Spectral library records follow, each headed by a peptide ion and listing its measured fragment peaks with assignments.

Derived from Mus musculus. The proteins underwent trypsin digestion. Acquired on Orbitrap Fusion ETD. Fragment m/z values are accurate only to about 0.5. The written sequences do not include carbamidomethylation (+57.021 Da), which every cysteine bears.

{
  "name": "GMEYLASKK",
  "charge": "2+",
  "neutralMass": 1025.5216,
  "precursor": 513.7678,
  "mz_values": [345.2,362.2,385.2,400.2,406.3,410.9,419.6,420.2,433.2,435.9,444.2,455.7,459.6,463.1,468.6,469.7,472.9,474.9,475.6,476.5,478.4,480.3,481.3,482.3,483.4,484.3,485.4,491.0,491.9,493.0,494.0,495.3,496.3,497.3,499.0,499.8,500.9,501.9,502.6,503.3,504.4,505.3,507.5,546.3,547.2,566.2,573.3,594.3,601.4,632.3,652.3,665.3,670.3,677.5,696.3,697.3,709.4,710.3,760.3,761.2,769.3,799.3,838.4,839.5],
  "intensity_values": [18,15,31,67,9,24,12,12,22,11,11,11,9,8,12,23,10,9,9,10,10,10,12,18,24,21,18,29,46,29,11,30,60,18,22,23,19,32,11,9,100,65,18,19,9,12,12,11,13,11,11,18,9,10,18,9,42,18,15,23,12,14,34,18],
  "assignment": ["","y3","","","","","","","y4","","","","","b4-H2O","","","","","","","","","b4","","","","","","","","","","","","","","","","","","prec-H2O++","","","y5","y5 M+1","","","b5","","","","b6","","","","","y6","y6 M+1","","","","","y7","y7 M+1"]
}
Estimated confidence: 99%

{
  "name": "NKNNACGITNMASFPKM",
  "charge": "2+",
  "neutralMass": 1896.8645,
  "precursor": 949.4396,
  "mz_values": [375.2,522.2,835.6,845.6,871.4,872.5,873.9,875.5,894.5,895.5,897.6,900.4,901.5,906.2,909.5,910.6,911.7,913.6,914.7,915.6,918.5,919.4,920.2,921.1,921.9,923.0,924.2,925.3,926.7,928.4,930.4,931.1,932.1,933.1,934.4,936.9,940.1,941.0,961.2,973.2,987.7,997.8,1026.3,1027.5,1046.4,1048.1,1079.3,1097.4,1160.3,1176.8,1196.5,1197.5,1218.5,1242.5,1289.5,1295.2,1298.8,1356.6,1357.6,1427.6,1506.6,1523.6,1524.6,1655.7],
  "intensity_values": [33,22,23,35,27,44,36,24,20,27,23,32,26,23,24,41,58,46,21,22,37,47,36,24,41,38,46,48,63,31,24,46,100,28,38,26,22,25,21,31,29,22,63,27,25,23,27,21,20,39,49,21,26,21,23,20,23,52,34,20,36,80,36,34],
  "assignment": ["y3","y4","","","","","","","","","","","","","","","","","","","","","","","","","","y8","","","","","","","","","","","","b9","","","y9","y9 M+1","","","","","","","y11","y11 M+1","b11","","b12","","","y12","y12 M+1","y13","b14-NH3","b14","b14 M+1","y15"]
}
Estimated confidence: 99%

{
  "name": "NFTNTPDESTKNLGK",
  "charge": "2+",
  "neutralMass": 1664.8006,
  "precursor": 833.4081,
  "mz_values": [559.2,621.5,646.2,656.3,674.3,675.3,676.7,687.3,691.3,703.1,708.7,712.4,713.3,716.4,717.4,724.2,725.1,726.0,742.7,744.2,751.5,760.2,767.3,768.6,769.6,770.4,773.3,776.5,782.1,786.5,787.7,788.5,789.3,790.1,794.7,795.8,797.2,798.4,801.0,802.0,802.7,803.6,804.4,805.3,807.1,810.1,811.0,811.7,814.5,815.4,816.3,823.7,824.6,876.6,991.4,992.4,1043.9,1045.5,1088.5,1089.4,1189.6,1228.6,1229.5,1448.6],
  "intensity_values": [20,22,16,23,100,54,19,22,16,24,16,20,29,17,17,18,28,17,16,26,20,25,17,25,26,17,16,25,31,19,19,70,41,30,23,20,26,31,36,22,23,53,33,40,31,27,32,20,65,91,66,37,83,23,42,62,17,20,82,41,18,16,17,18],
  "assignment": ["y5","","","","","","","","","y13++","","","","","","","","","","","","","","","","","b7-NH3","y14++","","","","","","","","","","","","","","","","","","","","","","","","","prec-H2O++","y8","y9","","","","y10","y10 M+1","y11","","",""]
}
Estimated confidence: 99%

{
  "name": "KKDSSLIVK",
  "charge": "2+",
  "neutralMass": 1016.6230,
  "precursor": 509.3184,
  "mz_values": [244.1,246.2,357.1,415.5,445.3,451.8,452.8,458.2,463.9,464.9,465.9,469.0,472.3,473.1,474.0,477.3,478.4,479.1,480.1,482.3,483.3,486.6,487.3,488.2,489.2,490.4,491.5,492.3,493.1,494.5,495.4,497.3,498.0,500.0,500.9,529.3,538.8,545.3,559.2,560.2,630.5,631.5,632.4,639.9,646.3,660.3,661.3,684.3,691.6,713.1,714.0,741.3,759.4,761.4,762.4,767.2,772.5,773.4,774.4,775.4,871.5,872.4,889.5,890.4],
  "intensity_values": [27,8,21,12,22,9,17,12,19,21,14,7,9,7,10,12,10,9,15,8,9,14,17,37,13,21,58,24,8,8,8,12,14,77,100,8,11,11,17,7,9,25,8,27,12,53,25,9,10,9,9,9,8,44,20,10,20,33,15,8,21,16,39,25],
  "assignment": ["","y2","","","y8++","","","","","","","","y4","","","","","","","","","","","","","","","","","","","","","prec-H2O++","","b5-NH3","","","y5","y5 M+1","","","","","y6","","","","","","","","","y7","y7 M+1","","b7","","","","b8","","y8","y8 M+1"]
}
Estimated confidence: 99%